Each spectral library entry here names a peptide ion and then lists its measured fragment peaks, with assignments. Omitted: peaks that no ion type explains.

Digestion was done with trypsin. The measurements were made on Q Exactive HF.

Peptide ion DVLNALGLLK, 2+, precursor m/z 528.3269
841.552 = 227 y8
728.467 = 173 y7
614.426 = 187 y6
430.302 = 195 y4
356.192 = 65 NALG internal
299.171 = 38 LNA internal
284.197 = 40 LGL internal
260.197 = 63 y2
215.102 = 362 b2
187.107 = 1000 a2
186.087 = 42 NA internal
P(correct): 0.99

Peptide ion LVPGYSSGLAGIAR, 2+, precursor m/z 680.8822
1148.601 = 701 y12
1051.550 = 902 y11
994.521 = 524 y10
831.464 = 1000 y9
744.432 = 673 y8
657.402 = 589 y7
600.379 = 62 y6
574.803 = 923 y12(2+)
565.795 = 60 y12-H2O(2+)
487.296 = 338 y5
416.260 = 274 y4
405.175 = 143 PGYS internal
318.144 = 366 PGY internal
308.124 = 38 GYS internal
251.101 = 53 YS internal
246.155 = 58 y2
213.159 = 80 b2
185.164 = 457 a2
175.118 = 229 y1
158.091 = 29 y1-NH3
155.081 = 825 PG internal
P(correct): 0.99

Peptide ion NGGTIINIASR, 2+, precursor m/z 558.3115
786.489 = 223 y7
673.405 = 1000 y6
560.319 = 560 y5
175.119 = 187 y1
172.071 = 169 b2
P(correct): 0.99

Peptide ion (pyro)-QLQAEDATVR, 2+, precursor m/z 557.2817
761.378 = 470 y7
690.339 = 529 y6
561.297 = 503 y5
446.271 = 515 y4
353.179 = 1000 b3
242.149 = 455 LQ internal
225.123 = 587 b2
197.129 = 489 a2
175.118 = 466 y1
158.091 = 114 y1-NH3
P(correct): 0.99